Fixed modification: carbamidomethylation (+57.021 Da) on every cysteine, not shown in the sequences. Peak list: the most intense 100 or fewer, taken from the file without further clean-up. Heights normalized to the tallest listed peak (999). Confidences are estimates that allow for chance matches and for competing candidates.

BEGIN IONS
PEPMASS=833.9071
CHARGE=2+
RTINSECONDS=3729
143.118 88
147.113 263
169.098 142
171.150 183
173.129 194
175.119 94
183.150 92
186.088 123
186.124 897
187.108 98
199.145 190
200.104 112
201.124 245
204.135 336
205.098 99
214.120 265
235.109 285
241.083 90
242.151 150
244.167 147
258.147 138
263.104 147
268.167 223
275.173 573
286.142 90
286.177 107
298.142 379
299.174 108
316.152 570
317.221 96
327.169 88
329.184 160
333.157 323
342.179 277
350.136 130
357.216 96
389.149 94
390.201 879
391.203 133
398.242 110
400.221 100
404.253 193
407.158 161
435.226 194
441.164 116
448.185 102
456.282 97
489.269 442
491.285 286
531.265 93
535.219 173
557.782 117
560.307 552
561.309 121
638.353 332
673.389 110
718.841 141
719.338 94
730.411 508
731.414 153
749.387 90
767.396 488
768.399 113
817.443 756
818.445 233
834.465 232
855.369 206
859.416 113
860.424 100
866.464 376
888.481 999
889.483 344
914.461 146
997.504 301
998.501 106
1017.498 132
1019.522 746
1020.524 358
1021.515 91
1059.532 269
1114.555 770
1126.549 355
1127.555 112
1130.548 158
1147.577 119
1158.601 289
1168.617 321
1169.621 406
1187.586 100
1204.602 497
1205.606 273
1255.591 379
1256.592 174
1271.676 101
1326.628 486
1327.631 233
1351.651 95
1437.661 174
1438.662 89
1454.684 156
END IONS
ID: ISDFGQMASGLAVDAGK
Reliability: 90%
PTMs: none | Elemental formula: C71H115N19O25S | Bonds covered: 15 of 16 | Source protein: Microtubule-associated protein (MAP2, A0A6J2CJF9) | Species: Zalophus californianus | Precursor neutral mass: 1665.800 Da | Order not shown by the fragments: I1-S2
Ion assignments: y1 147.113, a2 173.129, y2-H2O 186.124, y2-NH3 187.108, b2 201.124, y2 204.135, int(GLA) 242.151, y3-NH3 258.147, y3 275.173, int(AVD) 286.142, b3-H2O 298.142, b3 316.152, int(ASGL) 329.184, int(FGQ) 333.157, int(SDF) 350.136, y4 390.201, y4 13C 391.203, y9-H2O++ 400.221, int(SDFG) 407.158, int(DFGQ) 448.185, y5 489.269, y6 560.307, y6 13C 561.309, y7 673.389, y8 730.411, y8 13C 731.414, y9 817.443, y9 13C 818.445, y10 888.481, y10 13C 889.483, y11 1019.522, y11 13C 1020.524, y12-NH3 1130.548, y12 1147.577, y13-NH3 1187.586, y13 1204.602, y13 13C 1205.606
Apparently also in the isolation window: NVQAEEMVEFSSGLK (2+, m/z 834.40): b2 214.120, y3 317.221, b3 342.179, y4 404.253, y5 491.285, y6 638.353, y7 767.396, y8 866.464, y9 997.504, y10 1126.549, y11 1255.591, y12 1326.628, y13 1454.684

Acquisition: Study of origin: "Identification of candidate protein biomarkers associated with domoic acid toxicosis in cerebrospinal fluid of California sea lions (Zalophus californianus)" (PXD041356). organism=Zalophus californianus. Proteomics of cerebrospinal fluid from stranded California sea lions to find candidate biomarkers of domoic acid toxicosis. Animals were grouped as acute toxicosis (n=8), chronic toxicosis (n=19) or no toxicosis (n=13), with 40 post-mortem CSF samples analysed label-free. Conditions of this sample: material: cerebrospinal fluid; setting: stranded animals in rehabilitation, collected post-mortem. The peptides come from proteins digested with trypsin. MS/MS acquired on Orbitrap Fusion Lumos.